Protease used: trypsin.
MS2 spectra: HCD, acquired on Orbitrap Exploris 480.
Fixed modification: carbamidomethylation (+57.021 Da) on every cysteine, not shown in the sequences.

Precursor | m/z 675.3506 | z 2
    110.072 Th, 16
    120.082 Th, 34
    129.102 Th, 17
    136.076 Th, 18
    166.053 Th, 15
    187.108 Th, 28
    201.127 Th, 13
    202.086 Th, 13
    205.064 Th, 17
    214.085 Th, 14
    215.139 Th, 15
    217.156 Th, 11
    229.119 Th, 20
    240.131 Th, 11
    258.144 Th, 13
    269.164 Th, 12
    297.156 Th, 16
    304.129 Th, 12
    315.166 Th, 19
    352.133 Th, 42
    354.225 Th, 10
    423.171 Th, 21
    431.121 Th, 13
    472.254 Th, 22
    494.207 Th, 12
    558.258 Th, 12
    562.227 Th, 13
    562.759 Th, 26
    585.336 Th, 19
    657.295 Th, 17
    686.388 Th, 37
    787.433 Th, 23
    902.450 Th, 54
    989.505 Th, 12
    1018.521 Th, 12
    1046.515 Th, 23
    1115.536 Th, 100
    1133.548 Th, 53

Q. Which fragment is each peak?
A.
187.11 → int(SV)
215.14 → int(LT)
217.16 → y2
229.12 → int(DL)
472.25 → b4
585.34 → b5
686.39 → b6
787.43 → b7
902.45 → b8
989.51 → b9
1018.52 → a10
1046.52 → b10
1115.54 → b11-H2O
1133.55 → b11

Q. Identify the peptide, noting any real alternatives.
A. RVTDLTTDSGSVV (very strong, 99%)

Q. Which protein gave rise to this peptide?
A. Uncharacterized LOC103911589 (LOC103911589, A0A0G2KSF3), residues 77 to 89.

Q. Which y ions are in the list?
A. y2.

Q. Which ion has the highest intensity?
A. m/z 1115.536 is due to b11-H2O, that is, the first 11 residues (RVTDLTTDSGS), charge 1+ after loss of water.

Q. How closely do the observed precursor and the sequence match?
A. We calculate m/z 675.3490, so the error is +2.4 ppm.